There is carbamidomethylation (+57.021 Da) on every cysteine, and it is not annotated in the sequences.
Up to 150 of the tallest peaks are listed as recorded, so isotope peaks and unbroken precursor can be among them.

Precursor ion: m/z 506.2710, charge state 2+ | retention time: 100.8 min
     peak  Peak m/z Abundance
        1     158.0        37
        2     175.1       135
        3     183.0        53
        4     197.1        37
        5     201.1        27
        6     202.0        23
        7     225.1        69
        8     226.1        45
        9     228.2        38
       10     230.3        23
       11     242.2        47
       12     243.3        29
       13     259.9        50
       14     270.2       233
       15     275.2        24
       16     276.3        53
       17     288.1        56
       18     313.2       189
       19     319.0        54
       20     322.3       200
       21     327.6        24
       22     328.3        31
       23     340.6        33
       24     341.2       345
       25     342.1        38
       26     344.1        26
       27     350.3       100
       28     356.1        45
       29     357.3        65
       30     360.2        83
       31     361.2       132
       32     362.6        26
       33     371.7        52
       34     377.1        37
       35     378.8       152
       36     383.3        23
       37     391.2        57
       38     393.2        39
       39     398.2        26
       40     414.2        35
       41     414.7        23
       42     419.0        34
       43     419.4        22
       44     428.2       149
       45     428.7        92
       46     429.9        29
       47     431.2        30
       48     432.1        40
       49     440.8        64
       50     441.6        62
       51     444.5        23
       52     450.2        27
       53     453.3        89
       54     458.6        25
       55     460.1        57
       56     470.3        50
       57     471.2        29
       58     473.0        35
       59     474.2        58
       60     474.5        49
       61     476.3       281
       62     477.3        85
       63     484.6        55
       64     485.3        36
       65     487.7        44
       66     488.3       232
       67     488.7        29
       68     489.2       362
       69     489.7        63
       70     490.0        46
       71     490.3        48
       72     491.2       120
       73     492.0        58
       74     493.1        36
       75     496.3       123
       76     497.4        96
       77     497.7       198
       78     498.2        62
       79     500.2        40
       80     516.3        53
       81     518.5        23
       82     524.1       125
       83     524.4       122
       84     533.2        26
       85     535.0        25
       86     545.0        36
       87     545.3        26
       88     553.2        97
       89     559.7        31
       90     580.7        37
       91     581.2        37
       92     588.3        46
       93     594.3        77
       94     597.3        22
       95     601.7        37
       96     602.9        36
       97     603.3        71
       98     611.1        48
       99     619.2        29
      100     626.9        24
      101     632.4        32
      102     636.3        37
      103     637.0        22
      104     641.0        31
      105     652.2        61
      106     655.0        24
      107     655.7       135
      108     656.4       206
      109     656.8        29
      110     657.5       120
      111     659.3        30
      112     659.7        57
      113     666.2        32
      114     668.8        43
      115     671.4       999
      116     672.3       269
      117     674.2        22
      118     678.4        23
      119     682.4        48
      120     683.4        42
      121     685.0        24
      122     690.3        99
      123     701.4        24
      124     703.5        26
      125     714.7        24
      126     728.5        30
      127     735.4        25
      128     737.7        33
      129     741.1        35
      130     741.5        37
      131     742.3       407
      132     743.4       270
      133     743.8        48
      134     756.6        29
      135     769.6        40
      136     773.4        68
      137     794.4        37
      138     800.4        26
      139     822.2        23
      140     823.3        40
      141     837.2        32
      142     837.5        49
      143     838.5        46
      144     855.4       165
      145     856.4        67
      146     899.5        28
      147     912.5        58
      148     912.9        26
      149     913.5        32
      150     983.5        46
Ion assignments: {"175.1": "y1", "322.3": "y2", "671.4": "y4", "742.3": "y5", "855.4": "y6", "428.2": "y6^2+", "912.5": "y7", "270.2": "b3", "341.2": "b4", "690.3": "b6", "491.2": "y3-NH3", "242.2": "a3", "476.3": "a5", "672.3": "y4 M+1", "856.4": "y6 M+1"}
Candidate: VGLAYWFR, firm
Mods: none | Molecular formula: C51H70N12O10 | Theoretical neutral mass: 1010.5338 Da | Explained intensity: 33% | Backbone bonds with an ion: 6 of 7 | From protein: Anoctamin transmembrane domain-containing protein (AB1Y20_020382, A0AB34JXU6) | Location: 759-766 | Neutral mass: 1010.527 Da | Order not fixed by the main ion series: Y5-W6

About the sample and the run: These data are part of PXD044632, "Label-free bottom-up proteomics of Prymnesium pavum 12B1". The biological source of the sample is Prymnesium parvum. Cleaved with trypsin. The fragmentation method was CID, and the measurements were made on Orbitrap Fusion. Low-resolution MS/MS; allow 0.5 m/z on fragment masses.